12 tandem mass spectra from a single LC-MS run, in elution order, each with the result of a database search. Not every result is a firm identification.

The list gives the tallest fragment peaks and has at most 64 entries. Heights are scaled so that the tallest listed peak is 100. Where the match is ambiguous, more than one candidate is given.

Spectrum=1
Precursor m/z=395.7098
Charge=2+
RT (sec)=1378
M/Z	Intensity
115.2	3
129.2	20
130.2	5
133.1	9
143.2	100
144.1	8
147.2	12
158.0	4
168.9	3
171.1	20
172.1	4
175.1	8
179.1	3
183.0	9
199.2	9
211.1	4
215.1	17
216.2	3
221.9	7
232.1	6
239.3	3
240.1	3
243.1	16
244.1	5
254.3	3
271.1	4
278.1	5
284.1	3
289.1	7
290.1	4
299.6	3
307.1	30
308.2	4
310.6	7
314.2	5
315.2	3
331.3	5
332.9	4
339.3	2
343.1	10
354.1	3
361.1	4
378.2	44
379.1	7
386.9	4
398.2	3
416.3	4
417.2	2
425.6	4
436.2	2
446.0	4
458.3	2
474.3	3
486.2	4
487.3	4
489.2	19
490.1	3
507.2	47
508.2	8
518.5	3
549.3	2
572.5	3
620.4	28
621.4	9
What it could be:
1. GLIEAC[+57.0215]K - good
PTMs: carbamidomethylation on C6; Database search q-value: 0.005
Peak assignments:
ion	m/z
a2	143.2
y4	507.2
y3	378.2
y2	307.1
y5	620.4
b2	171.1
y1-H2O	129.2
y4-H2O	489.2
y1	147.2
y5+i	621.4
y4+i	508.2
y2-H2O	289.1
y3+i	379.1

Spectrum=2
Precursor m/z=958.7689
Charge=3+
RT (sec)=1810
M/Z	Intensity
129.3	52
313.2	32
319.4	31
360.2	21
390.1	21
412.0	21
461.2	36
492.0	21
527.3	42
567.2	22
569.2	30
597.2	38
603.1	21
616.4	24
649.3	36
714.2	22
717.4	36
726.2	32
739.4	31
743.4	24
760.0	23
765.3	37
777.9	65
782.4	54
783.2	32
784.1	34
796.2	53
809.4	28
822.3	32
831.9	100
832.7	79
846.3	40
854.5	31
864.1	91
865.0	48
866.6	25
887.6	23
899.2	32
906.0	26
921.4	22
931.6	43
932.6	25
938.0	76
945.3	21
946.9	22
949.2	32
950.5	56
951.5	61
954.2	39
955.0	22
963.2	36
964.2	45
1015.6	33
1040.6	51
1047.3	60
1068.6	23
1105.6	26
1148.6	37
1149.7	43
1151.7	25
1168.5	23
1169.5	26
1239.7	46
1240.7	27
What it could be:
1. GKPDGAAGGAPAPTPDM[+15.9949]QAEGM[+15.9949]ADTSAATAK - good
PTMs: oxidation on M17 and oxidation on M22; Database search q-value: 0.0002
Peak assignments:
ion	m/z
y17^2	864.1
y21^2	1047.3
b12	950.5
b10	782.4
b7	597.2
b14	1148.6
y7	649.3
y19^2	963.2
y5	461.2
y3	319.4
b18-H2O^2	809.4
y12	1168.5
b21^2	946.9
y4	390.1
y10^2	492.0

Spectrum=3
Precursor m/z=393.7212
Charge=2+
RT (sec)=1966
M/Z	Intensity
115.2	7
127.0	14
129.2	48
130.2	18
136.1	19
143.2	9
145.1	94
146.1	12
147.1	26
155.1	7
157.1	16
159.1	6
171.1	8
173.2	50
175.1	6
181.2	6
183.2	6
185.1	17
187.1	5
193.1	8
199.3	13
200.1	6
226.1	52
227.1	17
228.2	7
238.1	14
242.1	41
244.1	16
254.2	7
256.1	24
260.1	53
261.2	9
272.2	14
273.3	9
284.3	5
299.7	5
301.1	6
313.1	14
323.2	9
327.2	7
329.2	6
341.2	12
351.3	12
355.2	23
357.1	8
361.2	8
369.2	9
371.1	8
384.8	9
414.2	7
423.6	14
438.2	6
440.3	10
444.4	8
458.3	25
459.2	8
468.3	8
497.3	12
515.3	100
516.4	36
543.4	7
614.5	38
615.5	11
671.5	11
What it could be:
1. GSDPGLLK - tentative
2. AVTPEAAK - speculative
Peak assignments under the best match:
ion	m/z
b2	145.1
b3 or y2	260.1
y1-H2O	129.2
b3-H2O	242.1
y1	147.1
b2-H2O	127.0
precursor-H2O^2	384.8
b4	357.1
b5	414.2
a4	329.2

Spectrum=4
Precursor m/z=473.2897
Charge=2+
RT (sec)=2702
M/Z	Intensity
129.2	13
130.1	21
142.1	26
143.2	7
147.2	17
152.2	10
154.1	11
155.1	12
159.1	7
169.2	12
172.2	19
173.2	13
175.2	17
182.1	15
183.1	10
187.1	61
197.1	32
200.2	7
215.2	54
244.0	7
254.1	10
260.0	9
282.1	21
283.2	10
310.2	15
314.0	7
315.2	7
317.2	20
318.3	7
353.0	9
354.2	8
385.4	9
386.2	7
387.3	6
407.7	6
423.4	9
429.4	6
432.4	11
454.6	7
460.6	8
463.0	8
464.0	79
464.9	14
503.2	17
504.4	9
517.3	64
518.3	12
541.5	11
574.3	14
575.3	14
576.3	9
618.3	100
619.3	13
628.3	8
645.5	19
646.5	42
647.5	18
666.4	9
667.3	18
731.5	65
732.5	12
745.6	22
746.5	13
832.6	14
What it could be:
1. LTITGATLR - good
PTMs: none; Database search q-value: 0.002
Peak assignments:
ion	m/z
y6	618.3
precursor-H2O^2	464.0
y7	731.5
y5	517.3
a2	187.1
b2	215.2
b2-H2O	197.1
y1	175.2
b3-H2O	310.2
y8	832.6
y6+i	619.3
y7+i	732.5
y5+i	518.3
b4	429.4

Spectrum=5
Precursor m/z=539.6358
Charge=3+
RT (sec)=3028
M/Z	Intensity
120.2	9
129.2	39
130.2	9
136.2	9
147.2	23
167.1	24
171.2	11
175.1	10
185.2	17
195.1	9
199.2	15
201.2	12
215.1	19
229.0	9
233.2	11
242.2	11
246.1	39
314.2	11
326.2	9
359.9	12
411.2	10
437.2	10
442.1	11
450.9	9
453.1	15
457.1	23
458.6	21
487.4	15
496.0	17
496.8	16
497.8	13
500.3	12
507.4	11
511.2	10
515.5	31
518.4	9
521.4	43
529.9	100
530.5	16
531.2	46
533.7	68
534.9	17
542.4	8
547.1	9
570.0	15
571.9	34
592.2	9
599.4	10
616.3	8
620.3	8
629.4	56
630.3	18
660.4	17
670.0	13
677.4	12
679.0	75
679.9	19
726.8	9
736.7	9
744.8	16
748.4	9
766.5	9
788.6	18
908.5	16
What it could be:
1. EMVDLLKKEGVEVK - firm
PTMs: none; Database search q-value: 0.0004
Peak assignments:
ion	m/z
y12^2	679.0
precursor-H2O^3	533.7
y11^2	629.4
y5	531.2
y2	246.1
y1-H2O	129.2
y10^2	571.9
y9^2	515.5
y1	147.2
y7	788.6
y6	660.4
y13^2	744.8
a2	233.2

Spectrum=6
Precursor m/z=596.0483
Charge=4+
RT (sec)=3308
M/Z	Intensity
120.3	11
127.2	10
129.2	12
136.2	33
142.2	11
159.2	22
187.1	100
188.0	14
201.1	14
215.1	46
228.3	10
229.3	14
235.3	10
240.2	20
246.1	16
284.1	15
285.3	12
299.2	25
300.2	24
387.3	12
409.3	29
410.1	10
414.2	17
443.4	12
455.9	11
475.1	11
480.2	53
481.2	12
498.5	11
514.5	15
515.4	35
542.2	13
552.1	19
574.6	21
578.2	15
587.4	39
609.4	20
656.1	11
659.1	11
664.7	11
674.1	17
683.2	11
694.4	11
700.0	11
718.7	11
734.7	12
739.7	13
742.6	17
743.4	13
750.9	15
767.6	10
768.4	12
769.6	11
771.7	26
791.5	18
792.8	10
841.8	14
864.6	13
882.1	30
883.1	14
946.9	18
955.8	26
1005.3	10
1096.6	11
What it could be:
1. DVASVEVTPHHLTIDGTEAYAR - firm
PTMs: none; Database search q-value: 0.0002
Peak assignments:
ion	m/z
a2	187.1
y4	480.2
b2	215.1
immonium Y	136.2
y8 or y16-H2O^2	882.1
y3	409.3
y17^2	955.8
y5	609.4
y12^2	674.1
y13^2	742.6
y2	246.1
y15^2	841.8
y4+i	481.2
y9^2	498.5
y10	1096.6
y18^2	1005.3
y3+i	410.1

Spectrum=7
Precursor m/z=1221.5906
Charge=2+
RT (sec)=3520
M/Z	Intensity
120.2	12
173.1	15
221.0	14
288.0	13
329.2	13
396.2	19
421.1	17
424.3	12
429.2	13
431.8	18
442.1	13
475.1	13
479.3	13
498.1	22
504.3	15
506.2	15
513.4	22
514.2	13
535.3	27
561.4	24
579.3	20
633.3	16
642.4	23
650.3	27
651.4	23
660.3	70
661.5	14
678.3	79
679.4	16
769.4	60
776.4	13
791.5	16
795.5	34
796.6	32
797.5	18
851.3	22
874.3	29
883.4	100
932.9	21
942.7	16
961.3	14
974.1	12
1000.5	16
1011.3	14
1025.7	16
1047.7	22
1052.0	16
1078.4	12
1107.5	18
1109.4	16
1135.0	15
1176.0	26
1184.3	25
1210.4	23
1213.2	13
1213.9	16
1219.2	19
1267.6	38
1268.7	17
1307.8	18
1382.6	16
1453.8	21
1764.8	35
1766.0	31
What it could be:
1. FSDATGVPTIADGAANANPHGMSLK - good
PTMs: none; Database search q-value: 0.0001
Peak assignments:
ion	m/z
y8	883.4
b7	678.3
b7-H2O	660.3
y7	769.4
y13	1267.6
y18	1764.8
y18+i	1766.0
y5	535.3
a7	650.3
b6-H2O	561.4
y12	1210.4
y15	1453.8
b6	579.3
y13+i	1268.7
b4	421.1
y14	1382.6
b7+i	679.4
b5-H2O	504.3
y20^2 or a10	961.3
y3-H2O	329.2

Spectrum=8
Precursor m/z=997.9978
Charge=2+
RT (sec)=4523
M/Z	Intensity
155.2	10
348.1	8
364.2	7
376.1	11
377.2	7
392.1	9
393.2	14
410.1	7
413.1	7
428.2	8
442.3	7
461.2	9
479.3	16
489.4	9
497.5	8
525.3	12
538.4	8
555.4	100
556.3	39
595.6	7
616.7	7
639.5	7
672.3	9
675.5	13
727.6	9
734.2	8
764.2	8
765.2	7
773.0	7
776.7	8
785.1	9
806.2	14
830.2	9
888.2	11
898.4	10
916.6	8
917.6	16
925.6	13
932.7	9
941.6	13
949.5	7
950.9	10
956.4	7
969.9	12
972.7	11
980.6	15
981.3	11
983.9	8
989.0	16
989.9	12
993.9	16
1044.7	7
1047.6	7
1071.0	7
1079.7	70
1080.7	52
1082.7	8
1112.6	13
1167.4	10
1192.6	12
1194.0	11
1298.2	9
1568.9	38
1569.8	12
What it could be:
1. GPGSEPDYLPGGPTDPGIRL - good
PTMs: none; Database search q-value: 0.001
Peak assignments:
ion	m/z
y5	555.4
y11	1079.7
y11+i	1080.7
y5+i	556.3
precursor-H2O^2	989.0
y9	925.6
y12	1192.6
b6	525.3
b2	155.2
b9-H2O	898.4
b19^2	932.7
y5-NH3	538.4
b5	428.2
b9	916.6
b5-H2O	410.1

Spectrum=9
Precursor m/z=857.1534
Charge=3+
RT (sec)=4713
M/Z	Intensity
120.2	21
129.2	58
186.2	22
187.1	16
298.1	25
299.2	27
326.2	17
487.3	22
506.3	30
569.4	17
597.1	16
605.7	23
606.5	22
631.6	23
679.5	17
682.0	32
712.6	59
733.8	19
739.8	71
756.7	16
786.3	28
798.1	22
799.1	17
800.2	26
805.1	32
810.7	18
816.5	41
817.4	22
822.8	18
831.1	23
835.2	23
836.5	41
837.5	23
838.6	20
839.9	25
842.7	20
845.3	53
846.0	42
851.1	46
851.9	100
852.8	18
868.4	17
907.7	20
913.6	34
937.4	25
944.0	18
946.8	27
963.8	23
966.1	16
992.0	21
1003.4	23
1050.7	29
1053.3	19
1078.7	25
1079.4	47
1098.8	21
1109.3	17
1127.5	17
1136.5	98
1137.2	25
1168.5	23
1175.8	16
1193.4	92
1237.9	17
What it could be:
1. GKLDGTAIRVPTPNVSAVDLVFTAK - good
PTMs: none; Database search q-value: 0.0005
Peak assignments:
ion	m/z
y22^2	1136.5
y1-H2O	129.2
precursor-H2O^3	851.1
b10^2	506.3
y10	1050.7
b19^2	946.8
b3	299.2
y21^2	1078.7
b17^2	839.9
b12^2 or y17^3	605.7
b20^2	1003.4
b2	186.2
immonium F	120.2
y17^2	907.7

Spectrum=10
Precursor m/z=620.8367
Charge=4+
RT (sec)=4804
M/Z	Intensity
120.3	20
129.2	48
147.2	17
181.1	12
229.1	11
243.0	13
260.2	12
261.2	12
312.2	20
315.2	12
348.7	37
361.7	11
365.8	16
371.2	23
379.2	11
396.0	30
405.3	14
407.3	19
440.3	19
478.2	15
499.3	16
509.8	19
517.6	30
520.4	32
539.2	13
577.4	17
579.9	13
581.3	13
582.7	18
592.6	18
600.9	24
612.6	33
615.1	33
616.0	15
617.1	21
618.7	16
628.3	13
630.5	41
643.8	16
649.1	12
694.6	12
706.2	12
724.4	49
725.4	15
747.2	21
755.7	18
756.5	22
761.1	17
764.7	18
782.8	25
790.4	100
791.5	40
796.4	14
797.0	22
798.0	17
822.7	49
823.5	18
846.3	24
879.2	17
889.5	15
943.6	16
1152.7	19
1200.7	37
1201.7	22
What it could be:
1. VGHLLGFLDEAKPDVVC[+57.0215]LQELK - firm
PTMs: carbamidomethylation on C17; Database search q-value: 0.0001
Peak assignments:
ion	m/z
y6	790.4
b7	724.4
y14^2	822.7
a2 or y1-H2O	129.2
y5	630.5
y6+i	791.5
y10	1200.7
b5	520.4
y6^2	396.0
b16^2	846.3
y10^2	600.9
y10+i	1201.7
b14^2	747.2
immonium F	120.3
b4	407.3
b11	1152.7
b6	577.4
y15^2	879.2
y1	147.2
y4-H2O	499.3
y7	889.5
b7+i	725.4
b15^2	796.4
y2	260.2

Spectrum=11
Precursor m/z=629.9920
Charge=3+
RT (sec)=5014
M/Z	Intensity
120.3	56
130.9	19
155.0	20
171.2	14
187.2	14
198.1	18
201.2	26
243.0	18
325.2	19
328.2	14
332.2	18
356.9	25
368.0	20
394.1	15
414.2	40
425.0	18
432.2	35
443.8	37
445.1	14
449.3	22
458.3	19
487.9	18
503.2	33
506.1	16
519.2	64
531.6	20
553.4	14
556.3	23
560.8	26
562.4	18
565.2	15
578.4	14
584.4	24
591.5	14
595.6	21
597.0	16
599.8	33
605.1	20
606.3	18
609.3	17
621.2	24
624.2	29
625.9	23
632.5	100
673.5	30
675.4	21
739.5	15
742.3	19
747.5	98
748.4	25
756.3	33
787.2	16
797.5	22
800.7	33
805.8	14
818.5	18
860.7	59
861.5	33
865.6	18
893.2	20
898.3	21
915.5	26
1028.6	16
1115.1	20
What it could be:
1. ASGLGGMVGGQLLDLSAEGR - good
PTMs: none; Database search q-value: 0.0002
Peak assignments:
ion	m/z
y6	632.5
y7	747.5
y5	519.2
y8	860.7
y4	432.2
y8+i	861.5
b8	673.5
precursor-H2O^3	624.2
b11	915.5
y7+i	748.4
b7-H2O	556.3
b11^2	458.3
y18^2	865.6
b12-H2O^2	506.1
b12	1028.6

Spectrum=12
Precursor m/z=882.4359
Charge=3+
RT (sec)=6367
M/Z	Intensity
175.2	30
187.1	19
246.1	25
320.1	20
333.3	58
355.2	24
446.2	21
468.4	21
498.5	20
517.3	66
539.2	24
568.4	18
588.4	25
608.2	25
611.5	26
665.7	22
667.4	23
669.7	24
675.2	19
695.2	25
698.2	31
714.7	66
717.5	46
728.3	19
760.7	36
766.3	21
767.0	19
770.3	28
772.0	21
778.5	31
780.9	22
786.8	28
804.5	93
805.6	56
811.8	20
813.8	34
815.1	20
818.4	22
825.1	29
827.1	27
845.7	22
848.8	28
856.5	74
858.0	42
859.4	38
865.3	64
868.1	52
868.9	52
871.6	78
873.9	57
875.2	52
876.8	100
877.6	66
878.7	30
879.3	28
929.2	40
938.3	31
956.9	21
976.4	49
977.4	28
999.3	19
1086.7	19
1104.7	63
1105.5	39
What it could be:
1. GPDIMQAMLAGELDVGATASEAAISAR - good
PTMs: none; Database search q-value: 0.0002
Peak assignments:
ion	m/z
precursor-H2O^3	876.8
y8	804.5
y5	517.3
y12	1104.7
y3	333.3
y8+i	805.6
y10	976.4
y7	717.5
y12+i	1105.5
y1	175.2
y10+i	977.4
y2	246.1
y6	588.4
y16^2	780.9
y4	446.2
y12-H2O	1086.7

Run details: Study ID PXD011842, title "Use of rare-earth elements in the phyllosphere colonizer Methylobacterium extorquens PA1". Sample from Methylorubrum extorquens PA1. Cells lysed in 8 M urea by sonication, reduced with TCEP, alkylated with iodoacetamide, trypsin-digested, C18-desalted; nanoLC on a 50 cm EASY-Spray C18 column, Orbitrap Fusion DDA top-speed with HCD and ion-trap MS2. Enzymatic digestion was performed using trypsin. Fragmentation by HCD; spectra measured on Orbitrap Fusion. Fragments were measured at unit resolution, so match them within 0.5 m/z.